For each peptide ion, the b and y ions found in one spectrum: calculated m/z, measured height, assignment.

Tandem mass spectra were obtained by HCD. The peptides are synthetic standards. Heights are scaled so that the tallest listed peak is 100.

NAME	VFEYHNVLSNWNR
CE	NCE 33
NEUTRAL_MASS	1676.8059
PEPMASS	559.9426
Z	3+
m/z | relative abundance % | label
175.12 | 11 | y1
247.14 | 23 | b2
289.16 | 9 | y2
338.66 | 2 | y5^2+
376.19 | 3 | b3
395.68 | 9 | b6^2+
445.21 | 2 | b7^2+
475.24 | 15 | y3
570.29 | 41 | y9^2+
589.28 | 24 | y4
651.82 | 16 | y10^2+
676.31 | 100 | b5
716.34 | 24 | y11^2+
789.40 | 63 | y6
789.88 | 53 | y12^2+
888.47 | 27 | y7
889.42 | 22 | b7
1002.50 | 52 | b8
1139.57 | 9 | y9
1302.63 | 3 | y10

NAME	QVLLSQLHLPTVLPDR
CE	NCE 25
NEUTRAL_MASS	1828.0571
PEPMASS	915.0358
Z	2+
m/z | relative abundance % | label
175.12 | 16 | y1
228.13 | 15 | b2
341.22 | 17 | b3
387.20 | 37 | y3
454.30 | 9 | b4
500.28 | 25 | y4
524.30 | 2 | y9^2+
541.33 | 5 | b5
580.84 | 1 | y10^2+
599.35 | 3 | y5
669.39 | 6 | b6
688.39 | 14 | y12^2+
700.40 | 3 | y6
744.93 | 12 | y13^2+
782.48 | 14 | b7
797.45 | 100 | y7
801.47 | 28 | y14^2+
851.01 | 3 | y15^2+
910.54 | 35 | y8
919.54 | 21 | b8
1032.62 | 48 | b9
1047.59 | 44 | y9
1160.68 | 18 | y10
1288.74 | 9 | y11
1329.79 | 7 | b12
1375.77 | 21 | y12
1442.87 | 14 | b13
1488.85 | 7 | y13
1601.94 | 4 | y14
1654.95 | 5 | b15

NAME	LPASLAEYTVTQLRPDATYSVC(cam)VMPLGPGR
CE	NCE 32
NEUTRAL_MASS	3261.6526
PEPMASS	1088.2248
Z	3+
m/z | relative abundance % | label
175.12 | 17 | y1
211.14 | 83 | b2
282.18 | 38 | b3
369.21 | 100 | b4
482.30 | 25 | b5
553.33 | 25 | b6
596.35 | 33 | y6
682.38 | 25 | b7
727.39 | 21 | y7
938.46 | 17 | y17^2+
986.49 | 29 | y9
995.01 | 79 | y18^2+
1109.56 | 33 | y20^2+
1159.09 | 33 | y21^2+
1172.59 | 17 | y11
1209.62 | 71 | y22^2+
1291.15 | 42 | y23^2+
1335.65 | 17 | y12
1355.67 | 42 | y24^2+
1382.69 | 25 | b25^2+
1391.19 | 58 | y25^2+
1526.77 | 25 | y28^2+
1719.82 | 21 | y16

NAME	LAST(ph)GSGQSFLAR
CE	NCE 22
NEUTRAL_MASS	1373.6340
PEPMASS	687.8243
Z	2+
m/z | relative abundance % | label
175.12 | 29 | y1
185.13 | 36 | b2
246.16 | 30 | y2
272.16 | 22 | b3
359.24 | 24 | y3
453.17 | 19 | b4
506.31 | 18 | y4
510.20 | 13 | b5
593.34 | 32 | y5
595.76 | 100 | y11^2+
597.23 | 27 | b6
631.28 | 48 | y12^2+
721.40 | 16 | y6
778.42 | 90 | y7
782.31 | 10 | b8
865.45 | 37 | y8
922.47 | 64 | y9
1103.49 | 11 | y10
1129.49 | 10 | b11
1190.52 | 17 | y11
1200.53 | 6 | b12

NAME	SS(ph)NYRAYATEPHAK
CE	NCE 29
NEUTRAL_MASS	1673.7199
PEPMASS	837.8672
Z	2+
m/z | relative abundance % | label
147.11 | 2 | y1
218.15 | 19 | y2
355.21 | 14 | y3
452.26 | 98 | y4
547.72 | 2 | b9^2+
581.30 | 6 | y5
660.77 | 4 | b11^2+
682.35 | 9 | y6
688.25 | 5 | b5
729.30 | 72 | b12^2+
753.39 | 9 | y7
764.81 | 50 | b13^2+
794.35 | 3 | y13^2+
916.45 | 5 | y8
922.35 | 14 | b7
987.49 | 6 | y9
993.38 | 16 | b8
1094.43 | 10 | b9
1223.47 | 100 | b10
1320.53 | 7 | b11
1457.58 | 6 | b12

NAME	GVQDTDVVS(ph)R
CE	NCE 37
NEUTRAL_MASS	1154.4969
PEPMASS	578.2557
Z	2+
m/z | relative abundance % | label
157.10 | 37 | b2
175.12 | 100 | y1
285.16 | 13 | b3
342.12 | 10 | y2
540.25 | 9 | y4
655.28 | 7 | y5

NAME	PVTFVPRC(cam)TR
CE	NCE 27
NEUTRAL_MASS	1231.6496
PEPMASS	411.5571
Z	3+
m/z | relative abundance % | label
175.12 | 1 | y1
197.13 | 6 | b2
345.18 | 2 | y5^2+
394.71 | 2 | y6^2+
468.25 | 8 | y7^2+
518.77 | 100 | y8^2+
568.31 | 52 | y9^2+

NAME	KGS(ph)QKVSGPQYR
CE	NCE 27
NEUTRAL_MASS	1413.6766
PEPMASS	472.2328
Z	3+
m/z | relative abundance % | label
175.12 | 6 | y1
186.12 | 8 | b2
282.15 | 23 | y4^2+
305.14 | 3 | b5^2+
310.66 | 10 | y5^2+
338.18 | 6 | y2
353.12 | 2 | b3
354.18 | 9 | y6^2+
354.68 | 14 | b6^2+
398.19 | 4 | b7^2+
403.71 | 3 | y7^2+
426.70 | 3 | b8^2+
466.24 | 18 | y3
467.76 | 3 | y8^2+
563.29 | 29 | y4
609.28 | 23 | b5
615.29 | 2 | y10^2+
620.32 | 37 | y5
707.35 | 100 | y6
708.34 | 60 | b6
806.42 | 20 | y7
852.40 | 2 | b8